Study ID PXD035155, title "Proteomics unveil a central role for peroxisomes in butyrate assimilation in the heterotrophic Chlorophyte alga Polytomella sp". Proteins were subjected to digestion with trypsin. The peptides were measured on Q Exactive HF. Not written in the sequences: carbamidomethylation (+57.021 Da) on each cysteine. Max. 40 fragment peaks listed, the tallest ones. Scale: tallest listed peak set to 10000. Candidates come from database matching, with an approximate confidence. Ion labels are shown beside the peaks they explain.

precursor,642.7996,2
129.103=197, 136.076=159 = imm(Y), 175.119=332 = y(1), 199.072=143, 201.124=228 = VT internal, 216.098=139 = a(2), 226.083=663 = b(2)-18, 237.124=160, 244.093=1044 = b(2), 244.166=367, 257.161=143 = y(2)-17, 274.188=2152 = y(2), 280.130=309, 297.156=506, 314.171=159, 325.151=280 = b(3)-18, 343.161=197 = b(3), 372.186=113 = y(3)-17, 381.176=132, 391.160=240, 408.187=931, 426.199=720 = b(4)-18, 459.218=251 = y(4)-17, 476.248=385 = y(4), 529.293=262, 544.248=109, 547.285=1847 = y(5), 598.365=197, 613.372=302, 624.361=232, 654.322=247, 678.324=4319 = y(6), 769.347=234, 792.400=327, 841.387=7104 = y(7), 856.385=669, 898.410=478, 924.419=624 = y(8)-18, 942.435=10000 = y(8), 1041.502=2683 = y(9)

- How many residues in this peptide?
  It contains 11 residues.

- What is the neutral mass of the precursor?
  1283.585 Da, obtained as 2 × (m/z − 1.00728).

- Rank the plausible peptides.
  ENVTYMASDVR
Estimated probability: 0.99

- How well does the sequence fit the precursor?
  The m/z should be 642.7981 in theory, so the error is +2.4 ppm.

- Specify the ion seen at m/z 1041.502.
  The peak at m/z 1041.502 is assigned to y(9), which represents the last 9 residues (VTYMASDVR), charge 1+.

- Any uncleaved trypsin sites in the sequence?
  Zero missed sites.

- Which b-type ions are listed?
  b2 and b3.